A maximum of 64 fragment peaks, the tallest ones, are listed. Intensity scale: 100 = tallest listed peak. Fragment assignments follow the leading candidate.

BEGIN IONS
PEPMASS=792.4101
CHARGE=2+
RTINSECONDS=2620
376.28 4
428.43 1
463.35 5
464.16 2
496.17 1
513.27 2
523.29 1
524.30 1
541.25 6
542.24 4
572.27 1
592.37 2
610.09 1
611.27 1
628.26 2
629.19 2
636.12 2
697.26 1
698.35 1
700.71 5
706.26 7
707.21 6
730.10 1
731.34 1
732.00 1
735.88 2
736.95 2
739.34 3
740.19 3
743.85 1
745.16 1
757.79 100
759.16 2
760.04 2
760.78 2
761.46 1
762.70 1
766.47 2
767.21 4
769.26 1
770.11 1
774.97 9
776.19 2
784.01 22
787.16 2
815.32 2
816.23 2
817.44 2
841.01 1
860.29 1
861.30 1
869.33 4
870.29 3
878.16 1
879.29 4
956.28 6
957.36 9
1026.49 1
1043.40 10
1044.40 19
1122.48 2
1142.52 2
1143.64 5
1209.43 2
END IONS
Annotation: {"y1": 376.28, "y2": 463.35, "y3": 592.37, "y4": 706.26, "y5": 869.33, "y6": 956.28, "y7": 1043.40, "y8": 1142.52, "b5": 541.25}
Assignment: LAEQVSSYNESK(+229.16)
Match probability: 0.99
Not ruled out: -
Chemical formula: C65[13C]4H111N16[15N]O25
Theoretical neutral mass: 1582.8042 Da
Error: +0.9 ppm
Matched intensity: 15%
Cleavages seen: 8 of 11
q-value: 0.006
Protein's organism: Mus musculus

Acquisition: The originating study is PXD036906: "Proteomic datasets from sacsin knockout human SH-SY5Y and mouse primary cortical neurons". The sample analysed here came from Mus musculus. Protease used: trypsin. These are CID spectra. Fragments were measured at unit resolution, so match them within 0.5 m/z.